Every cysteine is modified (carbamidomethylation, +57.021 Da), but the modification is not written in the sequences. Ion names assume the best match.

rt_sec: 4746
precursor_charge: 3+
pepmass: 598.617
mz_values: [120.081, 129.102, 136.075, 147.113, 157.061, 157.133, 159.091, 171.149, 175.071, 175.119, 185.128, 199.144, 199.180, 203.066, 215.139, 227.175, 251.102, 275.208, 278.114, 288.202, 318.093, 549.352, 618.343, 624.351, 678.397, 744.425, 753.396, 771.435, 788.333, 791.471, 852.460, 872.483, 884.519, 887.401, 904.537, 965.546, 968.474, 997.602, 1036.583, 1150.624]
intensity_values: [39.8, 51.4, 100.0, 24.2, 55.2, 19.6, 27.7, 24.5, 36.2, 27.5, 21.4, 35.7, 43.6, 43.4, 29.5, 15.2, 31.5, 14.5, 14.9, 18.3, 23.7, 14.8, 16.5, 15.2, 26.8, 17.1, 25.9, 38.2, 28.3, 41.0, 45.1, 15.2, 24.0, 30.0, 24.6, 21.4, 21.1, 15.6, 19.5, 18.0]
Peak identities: {"y1+ +K": 147.113, "y2+ +K": 275.208, "y4+ +WY": 624.351, "y5+ +E": 753.396, "y6+ +V": 852.460, "y7+ +I": 965.546, "y8+ +A": 1036.583, "y9+ +N": 1150.624, "b2+ +SD": 203.066, "b3+ +D": 318.093, "y1-H2O+": 129.102, "a2+": 175.071, "Y immonium": 136.075, "W immonium": 159.091}
ID: SDDYYNAIVEWYKK [0.99]
Modified residues: none
Molecular formula: C84H116N18O26
Theoretical neutral mass: 1792.8308 Da
Matched intensity: 40%
Bond coverage: 10 of 13
From protein: cysteine-S-conjugate beta-lyase (Ferpe_0257, H9UA60)
Protein positions: 70-83
Protein's organism: Fervidobacterium pennivorans

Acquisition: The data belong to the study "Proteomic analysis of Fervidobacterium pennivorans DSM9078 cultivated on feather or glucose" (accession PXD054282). Organism of origin: Fervidobacterium pennivorans DSM 9078. The sample: strain: DSM 9078; genome: CP003260. Protease: trypsin. The data come from Orbitrap Exploris 480.